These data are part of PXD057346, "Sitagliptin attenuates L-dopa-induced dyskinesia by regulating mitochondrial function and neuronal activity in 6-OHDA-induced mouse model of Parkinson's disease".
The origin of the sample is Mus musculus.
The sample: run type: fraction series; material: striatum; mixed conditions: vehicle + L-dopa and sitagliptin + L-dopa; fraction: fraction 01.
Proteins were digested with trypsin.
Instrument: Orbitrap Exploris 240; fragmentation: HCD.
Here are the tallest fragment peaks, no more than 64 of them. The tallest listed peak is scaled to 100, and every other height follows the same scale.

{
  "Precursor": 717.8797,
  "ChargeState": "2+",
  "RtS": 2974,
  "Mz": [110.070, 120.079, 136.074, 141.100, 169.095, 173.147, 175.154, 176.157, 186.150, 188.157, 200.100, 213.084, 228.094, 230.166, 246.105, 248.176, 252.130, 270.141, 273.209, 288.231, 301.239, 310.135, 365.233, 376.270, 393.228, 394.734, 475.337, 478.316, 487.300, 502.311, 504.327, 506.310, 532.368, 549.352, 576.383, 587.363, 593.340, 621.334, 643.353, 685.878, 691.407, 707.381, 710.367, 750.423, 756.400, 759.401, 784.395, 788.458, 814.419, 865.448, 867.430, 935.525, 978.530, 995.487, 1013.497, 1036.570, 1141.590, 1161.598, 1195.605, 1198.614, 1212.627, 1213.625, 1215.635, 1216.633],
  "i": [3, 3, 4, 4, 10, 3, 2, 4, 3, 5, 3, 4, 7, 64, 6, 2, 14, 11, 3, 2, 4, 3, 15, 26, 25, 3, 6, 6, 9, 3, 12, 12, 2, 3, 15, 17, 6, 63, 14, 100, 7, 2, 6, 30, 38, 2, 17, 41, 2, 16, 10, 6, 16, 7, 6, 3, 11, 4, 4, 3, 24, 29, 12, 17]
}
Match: (tmt)-YLDYM(ox)QK(tmt) (secure)
Formula: C60[13C]8H105N11[15N]2O18S
Monoisotopic mass: 1433.7630 Da
Precursor mass error: -12.7 ppm
Explained intensity: 61%
Cleavages seen: 6 of 6
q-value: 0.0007
From protein: Serine beta-lactamase-like protein LACTB, mitochondrial (Lactb, Q9EP89)
Order not fixed by the main ion series: none
Assigned peaks: 685.88 [prec-64(2+)], 230.17 [cleaved tag], 621.33 [b3], 756.40 [a4], 750.42 [y4-64], 376.27 [y1], 393.23 [b1], 784.40 [b4], 587.36 [y3-64], 978.53 [y6-64], 865.45 [y5-64], 365.23 [a1], 504.33 [y2], 506.31 [b2], 867.43 [b5-64], 487.30 [y2-17], 995.49 [b6-64], 478.32 [a2], 593.34 [a3], 136.07 [immonium Y], 814.42 [y4]